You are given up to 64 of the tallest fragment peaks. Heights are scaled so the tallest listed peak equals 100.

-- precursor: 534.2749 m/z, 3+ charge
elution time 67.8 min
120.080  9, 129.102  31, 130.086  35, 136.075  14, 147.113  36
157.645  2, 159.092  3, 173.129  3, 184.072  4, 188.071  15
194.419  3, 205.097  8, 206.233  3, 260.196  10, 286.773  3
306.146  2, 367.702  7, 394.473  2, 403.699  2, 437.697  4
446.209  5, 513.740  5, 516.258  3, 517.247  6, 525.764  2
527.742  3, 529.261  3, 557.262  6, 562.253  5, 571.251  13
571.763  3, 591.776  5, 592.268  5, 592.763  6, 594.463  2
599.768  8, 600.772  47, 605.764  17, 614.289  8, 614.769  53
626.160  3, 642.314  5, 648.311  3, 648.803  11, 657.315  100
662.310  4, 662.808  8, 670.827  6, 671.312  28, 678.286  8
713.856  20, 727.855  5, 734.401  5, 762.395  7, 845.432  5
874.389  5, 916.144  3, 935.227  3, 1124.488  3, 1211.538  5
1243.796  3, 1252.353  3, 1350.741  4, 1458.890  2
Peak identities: 147.113 y1, 260.196 y2, 678.286 b5, 446.209 b7++, 527.742 b8++, 571.251 b9++, 614.769 b10++, 671.312 b11++, 727.855 b12++, 129.102 y1-H2O, 130.086 y1-NH3, 713.856 y12-H2O++, 874.389 b7-NH3, 437.697 b7-NH3++, 1124.488 b9-NH3, 562.253 b9-H2O++, 605.764 b10-H2O++, 662.310 b11-H2O++, 662.808 b11-NH3++, 136.075 Y immonium
Candidate: RENYDRGYSSLLK [0.99]
Modifications: none
Molecular formula: C69H109N21O23
Error: +1.5 ppm
Matched intensity: 47%
Backbone bonds with an ion: 7 of 12
From protein: Probable ATP-dependent RNA helicase DDX5 (DDX5, P17844)
Protein positions: 511-523
Neutral mass: 1599.803 Da
Residues whose order the peaks leave open: R1-D5, R6-G7

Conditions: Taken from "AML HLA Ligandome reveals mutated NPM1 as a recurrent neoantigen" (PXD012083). Source species: Homo sapiens. Experimental condition: material: peripheral blood mononuclear cells; clinical group: acute myeloid leukemia; extract: HLA-bound peptides (immunoprecipitation). Digestion enzyme: none used. Which fragmentation method? HCD.